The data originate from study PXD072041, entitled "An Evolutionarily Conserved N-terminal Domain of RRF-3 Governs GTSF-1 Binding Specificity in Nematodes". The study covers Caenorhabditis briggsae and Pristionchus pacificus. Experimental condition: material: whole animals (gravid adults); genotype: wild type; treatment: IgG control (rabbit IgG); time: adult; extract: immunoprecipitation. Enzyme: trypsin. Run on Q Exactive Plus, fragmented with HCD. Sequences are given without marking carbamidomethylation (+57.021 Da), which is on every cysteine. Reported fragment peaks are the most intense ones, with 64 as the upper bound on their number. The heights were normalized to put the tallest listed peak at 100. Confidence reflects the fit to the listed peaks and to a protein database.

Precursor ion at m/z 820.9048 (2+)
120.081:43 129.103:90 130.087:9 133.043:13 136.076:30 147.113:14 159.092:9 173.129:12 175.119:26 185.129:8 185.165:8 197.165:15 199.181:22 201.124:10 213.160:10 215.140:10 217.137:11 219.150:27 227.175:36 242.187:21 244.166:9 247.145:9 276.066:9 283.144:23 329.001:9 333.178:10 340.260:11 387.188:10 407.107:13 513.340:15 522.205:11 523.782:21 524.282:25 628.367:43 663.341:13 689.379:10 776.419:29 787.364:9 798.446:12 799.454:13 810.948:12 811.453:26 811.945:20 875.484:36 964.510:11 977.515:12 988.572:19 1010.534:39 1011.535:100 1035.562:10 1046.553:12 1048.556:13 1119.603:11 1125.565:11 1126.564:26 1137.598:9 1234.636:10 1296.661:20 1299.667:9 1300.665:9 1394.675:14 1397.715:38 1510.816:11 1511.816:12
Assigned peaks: y1 +K 147.113, y3 +DA 333.178, y7 689.379, y8 +S 776.419, y9 +V 875.484, y10 +I 988.572, y11 +M 1119.603, y12 +D 1234.636, y13 +C 1394.675, b2 +FV 247.145, b4 +CD 522.205, y1-H2O 129.103, y1-NH3 130.087, y2-NH3 201.124, a2 219.150, int. CDM 407.107, F immonium 120.081, C(cam) immonium 133.043
Proposed peptide: FVCDMIVSGSIVDAK
Match probability: 0.99
PTMs: only the fixed ones
Chemical formula: C71H117N17O23S2
Calculated monoisotopic mass: 1639.7950 Da
Intensity explained: 31%
Backbone bonds with an ion: 9 of 14
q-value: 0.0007
Observed mass: 1639.795 Da